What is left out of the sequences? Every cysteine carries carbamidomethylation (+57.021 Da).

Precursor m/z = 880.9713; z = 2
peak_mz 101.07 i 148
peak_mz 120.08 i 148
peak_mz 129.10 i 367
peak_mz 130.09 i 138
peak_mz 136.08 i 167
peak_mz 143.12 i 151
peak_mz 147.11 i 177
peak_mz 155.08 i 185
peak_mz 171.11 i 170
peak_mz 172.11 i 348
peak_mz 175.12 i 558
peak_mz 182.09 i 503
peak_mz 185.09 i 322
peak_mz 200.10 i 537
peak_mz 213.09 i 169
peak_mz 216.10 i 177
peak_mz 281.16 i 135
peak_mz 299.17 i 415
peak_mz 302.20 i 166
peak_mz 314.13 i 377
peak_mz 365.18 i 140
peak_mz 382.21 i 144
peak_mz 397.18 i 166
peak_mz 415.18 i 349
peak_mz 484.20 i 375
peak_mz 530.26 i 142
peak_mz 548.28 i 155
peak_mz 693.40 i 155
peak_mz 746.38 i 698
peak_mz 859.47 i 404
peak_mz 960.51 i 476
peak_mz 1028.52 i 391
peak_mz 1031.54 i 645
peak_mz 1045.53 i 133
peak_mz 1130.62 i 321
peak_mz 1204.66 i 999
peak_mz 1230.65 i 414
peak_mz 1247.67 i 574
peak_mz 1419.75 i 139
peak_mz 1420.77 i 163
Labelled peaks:
| m/z | ion |
|---|---|
| 175.12 | y1 +R |
| 693.40 | y5 |
| 1247.67 | y10 |
| 200.10 | b2 +QA |
| 299.17 | b3 +V |
| 1230.65 | y10-NH3 |
| 182.09 | b2-H2O |
| 281.16 | b3-H2O |
| 382.21 | b4-H2O |
| 101.07 | a1 |
| 172.11 | a2 |
| 136.08 | immonium Y |
Best match: QAVTNPENTLYAIK(+43.01)R (low)
Measured neutral mass: 1759.928 Da

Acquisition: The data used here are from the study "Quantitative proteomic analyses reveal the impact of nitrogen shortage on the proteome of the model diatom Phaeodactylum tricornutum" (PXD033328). Source species: Phaeodactylum tricornutum. The protease used was trypsin. For these measurements the instrument was Q Exactive HF and fragmentation was done by HCD.